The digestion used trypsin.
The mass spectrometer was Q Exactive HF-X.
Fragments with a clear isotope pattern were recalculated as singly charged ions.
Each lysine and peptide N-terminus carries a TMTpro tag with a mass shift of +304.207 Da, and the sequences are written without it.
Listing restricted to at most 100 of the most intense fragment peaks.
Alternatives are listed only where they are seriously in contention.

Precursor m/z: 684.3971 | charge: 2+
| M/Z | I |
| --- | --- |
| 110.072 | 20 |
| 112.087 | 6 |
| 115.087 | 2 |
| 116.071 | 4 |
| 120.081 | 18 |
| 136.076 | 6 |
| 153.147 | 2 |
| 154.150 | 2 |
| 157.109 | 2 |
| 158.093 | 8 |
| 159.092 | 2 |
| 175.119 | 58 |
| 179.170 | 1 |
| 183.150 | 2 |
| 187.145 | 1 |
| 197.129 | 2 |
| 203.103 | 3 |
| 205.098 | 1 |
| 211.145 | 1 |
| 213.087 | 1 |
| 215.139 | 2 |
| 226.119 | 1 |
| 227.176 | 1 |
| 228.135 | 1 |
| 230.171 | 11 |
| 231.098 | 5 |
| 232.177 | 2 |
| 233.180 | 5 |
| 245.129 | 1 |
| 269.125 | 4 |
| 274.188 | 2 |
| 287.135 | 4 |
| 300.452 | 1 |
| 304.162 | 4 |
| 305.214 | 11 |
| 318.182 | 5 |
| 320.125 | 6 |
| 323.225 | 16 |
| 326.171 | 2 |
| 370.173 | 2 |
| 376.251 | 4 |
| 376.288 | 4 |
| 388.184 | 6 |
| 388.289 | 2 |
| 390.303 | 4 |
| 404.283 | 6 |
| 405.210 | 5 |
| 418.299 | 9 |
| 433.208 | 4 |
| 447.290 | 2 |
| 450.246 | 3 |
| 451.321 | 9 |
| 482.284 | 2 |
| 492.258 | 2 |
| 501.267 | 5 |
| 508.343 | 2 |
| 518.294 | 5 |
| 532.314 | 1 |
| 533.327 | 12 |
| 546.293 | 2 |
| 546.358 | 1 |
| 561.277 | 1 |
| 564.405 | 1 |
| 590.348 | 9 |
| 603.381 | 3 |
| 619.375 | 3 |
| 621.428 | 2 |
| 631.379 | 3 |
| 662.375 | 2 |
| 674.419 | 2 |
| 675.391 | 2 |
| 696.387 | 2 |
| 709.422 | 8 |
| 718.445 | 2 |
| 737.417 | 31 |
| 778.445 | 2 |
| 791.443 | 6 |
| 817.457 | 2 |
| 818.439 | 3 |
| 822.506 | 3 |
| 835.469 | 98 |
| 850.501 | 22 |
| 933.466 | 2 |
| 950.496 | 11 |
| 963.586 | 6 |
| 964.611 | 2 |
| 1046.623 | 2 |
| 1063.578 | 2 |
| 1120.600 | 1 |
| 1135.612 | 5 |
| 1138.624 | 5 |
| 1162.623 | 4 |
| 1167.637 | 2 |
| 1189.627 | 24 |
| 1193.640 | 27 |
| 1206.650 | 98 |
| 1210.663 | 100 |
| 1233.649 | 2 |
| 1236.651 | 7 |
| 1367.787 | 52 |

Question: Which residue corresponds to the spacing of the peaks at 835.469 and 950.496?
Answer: With a residue mass of 115.027, aspartate (D) matches the gap of 115.027.

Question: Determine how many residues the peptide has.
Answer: Residue count: 9.

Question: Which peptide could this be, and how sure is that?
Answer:
  LDGFILTER (prob. 99%)

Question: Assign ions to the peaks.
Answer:
m/z 175.119: y1
m/z 304.162: y2
m/z 405.210: y3
m/z 518.294: y4
m/z 631.379: y5
m/z 778.445: y6
m/z 835.469: y7
m/z 950.496: y8
m/z 418.299: b1
m/z 533.327: b2
m/z 590.348: b3
m/z 737.417: b4
m/z 850.501: b5
m/z 963.586: b6
m/z 157.109: y1-H2O
m/z 158.093: y1-NH3
m/z 287.135: y2-NH3
m/z 388.184: y3-NH3
m/z 501.267: y4-NH3
m/z 817.457: y7-H2O
m/z 818.439: y7-NH3
m/z 933.466: y8-NH3
m/z 1046.623: b7-H2O
m/z 390.303: a1
m/z 709.422: a4
m/z 822.506: a5
m/z 675.391: prec-H2O(2+)
m/z 1367.787: prec
m/z 318.182: internal-GFI
m/z 320.125: internal-DGF
m/z 433.208: internal-DGFI
m/z 112.087: Imm-R-NH3
m/z 120.081: Imm-F
m/z 305.214: cleaved tag

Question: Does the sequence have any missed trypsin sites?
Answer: Zero.

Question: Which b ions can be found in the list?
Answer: b1, b2, b3, b4, b5 and b6.

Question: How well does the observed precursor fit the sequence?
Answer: Against the calculated m/z of 684.3963, the error is +1.1 ppm.